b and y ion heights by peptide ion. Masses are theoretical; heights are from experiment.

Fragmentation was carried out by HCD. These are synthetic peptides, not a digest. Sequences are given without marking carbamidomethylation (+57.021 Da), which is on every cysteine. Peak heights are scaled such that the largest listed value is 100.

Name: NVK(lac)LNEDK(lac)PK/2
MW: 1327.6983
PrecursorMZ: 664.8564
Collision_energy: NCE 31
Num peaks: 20
147.113 14 y1
214.119 44 b2
244.166 67 y2
401.701 1 y6²⁺
414.235 83 b3
443.219 3 b7²⁺
444.282 26 y3
527.319 11 b4
543.277 1 b8²⁺
558.301 11 y8²⁺
559.309 24 y4
607.835 1 y9²⁺
641.362 1 b5
688.351 18 y5
770.404 1 b6
802.394 81 y6
915.478 100 y7
1085.547 1 b8
1115.594 75 y8
1214.663 1 y9

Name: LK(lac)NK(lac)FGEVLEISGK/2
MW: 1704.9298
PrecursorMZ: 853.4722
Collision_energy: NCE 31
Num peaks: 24
147.113 30 y1
204.134 35 y2
291.166 82 y3
314.207 100 b2
404.250 38 y4
428.250 29 b3
481.253 1 b7²⁺
533.293 27 y5
628.366 35 b4
639.851 4 y11²⁺
646.377 29 y6
651.851 4 b10²⁺
745.445 21 y7
775.435 6 b5
832.456 2 b6
874.488 5 y8
931.509 69 y9
961.499 6 b7
1060.567 4 b8
1078.578 84 y10
1278.694 15 y11
1392.737 38 y12
1415.778 1 b11
1502.810 1 b12

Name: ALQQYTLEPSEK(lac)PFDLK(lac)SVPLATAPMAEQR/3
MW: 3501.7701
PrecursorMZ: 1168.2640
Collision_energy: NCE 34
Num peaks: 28
175.119 5 y1
185.128 2 b2
303.178 6 y2
313.187 4 b3
432.220 1 y3
441.246 3 b4
503.257 2 y4
592.808 2 y11²⁺
604.309 3 b5
634.298 1 y5
642.342 1 y12²⁺
705.357 2 b6
731.350 24 y6
802.388 10 y7
818.441 1 b7
842.459 1 y15²⁺
903.435 13 y8
947.483 6 b8
974.472 12 y9
1087.556 4 y10
1131.568 1 b10
1184.609 100 y11
1186.612 18 y20²⁺
1283.678 5 y12
1370.710 11 y13
1460.727 1 b12
1570.826 4 y14
1683.910 2 y15

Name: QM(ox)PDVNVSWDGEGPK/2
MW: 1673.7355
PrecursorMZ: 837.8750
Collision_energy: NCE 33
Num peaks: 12
147.113 25 y1
244.166 8 y2
301.187 30 y3
430.230 8 y4
487.251 26 y5
602.278 14 y6
700.328 9 y13²⁺
788.357 26 y7
875.389 100 y8
974.458 26 y9
1088.501 60 y10
1187.569 9 y11

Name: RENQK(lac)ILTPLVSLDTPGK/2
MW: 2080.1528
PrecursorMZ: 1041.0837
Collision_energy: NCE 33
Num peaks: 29
147.113 11 y1
204.134 19 y2
286.151 1 b2
301.187 100 y3
400.194 1 b3
402.235 25 y4
517.262 8 y5
528.253 2 b4
576.822 2 b9²⁺
630.346 5 y6
633.364 3 b10²⁺
717.378 13 y7
726.414 4 b12²⁺
728.369 7 b5
816.446 3 y8
841.453 13 b6
929.530 3 y9
954.537 18 b7
1026.583 12 y10
1055.584 40 b8
1127.631 4 y11
1240.715 3 y12
1265.721 14 b10
1364.790 17 b11
1451.822 9 b12
1564.906 8 b13
1679.933 41 b14
1681.974 3 y15
1780.980 19 b15

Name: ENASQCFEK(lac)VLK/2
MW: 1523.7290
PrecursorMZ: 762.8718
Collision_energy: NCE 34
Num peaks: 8
147.113 94 y1
244.093 100 b2
260.197 75 y2
315.130 22 b3
359.265 29 y3
559.381 48 y4
688.424 44 y5
835.492 60 y6

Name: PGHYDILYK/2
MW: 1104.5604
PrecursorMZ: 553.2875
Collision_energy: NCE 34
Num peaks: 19
147.113 100 y1
155.081 5 b2
285.619 4 b5²⁺
292.140 13 b3
310.176 40 y2
342.161 3 b6²⁺
423.260 8 y3
455.204 7 b4
476.250 36 y7²⁺
504.761 14 y8²⁺
536.344 10 y4
570.231 24 b5
651.371 8 y5
683.315 28 b6
796.399 23 b7
814.435 25 y6
951.493 8 y7
959.462 6 b8
1008.515 14 y8